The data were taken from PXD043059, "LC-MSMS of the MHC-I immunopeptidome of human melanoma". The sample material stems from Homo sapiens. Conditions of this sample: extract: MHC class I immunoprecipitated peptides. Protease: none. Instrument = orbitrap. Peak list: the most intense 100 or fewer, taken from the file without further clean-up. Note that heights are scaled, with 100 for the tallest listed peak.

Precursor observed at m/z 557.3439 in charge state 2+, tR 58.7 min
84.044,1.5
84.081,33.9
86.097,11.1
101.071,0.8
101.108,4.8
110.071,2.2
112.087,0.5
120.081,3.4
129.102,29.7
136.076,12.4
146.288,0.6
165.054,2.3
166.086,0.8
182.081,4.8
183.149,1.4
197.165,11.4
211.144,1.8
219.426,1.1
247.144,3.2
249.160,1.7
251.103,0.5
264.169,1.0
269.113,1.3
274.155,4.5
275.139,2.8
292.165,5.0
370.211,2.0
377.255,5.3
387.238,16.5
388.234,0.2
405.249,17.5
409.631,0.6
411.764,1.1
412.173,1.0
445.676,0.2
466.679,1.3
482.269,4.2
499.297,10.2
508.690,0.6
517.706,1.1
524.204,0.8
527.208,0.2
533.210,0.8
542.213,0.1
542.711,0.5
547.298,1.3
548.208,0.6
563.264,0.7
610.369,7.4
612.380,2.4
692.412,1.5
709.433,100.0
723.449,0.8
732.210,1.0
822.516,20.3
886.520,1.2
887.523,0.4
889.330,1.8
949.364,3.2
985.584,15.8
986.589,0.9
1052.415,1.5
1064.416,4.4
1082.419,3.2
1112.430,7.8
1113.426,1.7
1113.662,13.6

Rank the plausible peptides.
KYIPLPQRV (secure, 99%)

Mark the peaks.
84.04: imm(Q-NH3) | 84.08: imm(K-NH3) | 86.10: imm(L/I) | 101.07: imm(Q) | 101.11: a1+ | 112.09: imm(R-NH3) | 136.08: imm(Y) | 183.15: IP-CO internal | 211.14: IP internal | 264.17: a2+ | 274.16: b2-H2O+ | 275.14: b2-NH3+ | 292.17: b2+ | 377.26: a3+ | 387.24: b3-H2O+ | 405.25: b3+ | 411.76: y7++ | 482.27: y4-NH3+ | 499.30: y4+ | 612.38: y5+ | 692.41: y6-NH3+ | 709.43: y6+ | 822.52: y7+ | 985.58: y8+ | 986.59: y8+ isotope

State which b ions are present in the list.
b2 and b3.

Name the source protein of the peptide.
Ataxin-2-like protein (ATXN2L, Q8WWM7), residues 348 to 356.

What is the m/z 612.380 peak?
m/z 612.380 is due to y5+, that is, the last 5 residues (LPQRV), charge 1+.

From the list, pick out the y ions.
y4, y5, y6, y7 and y8.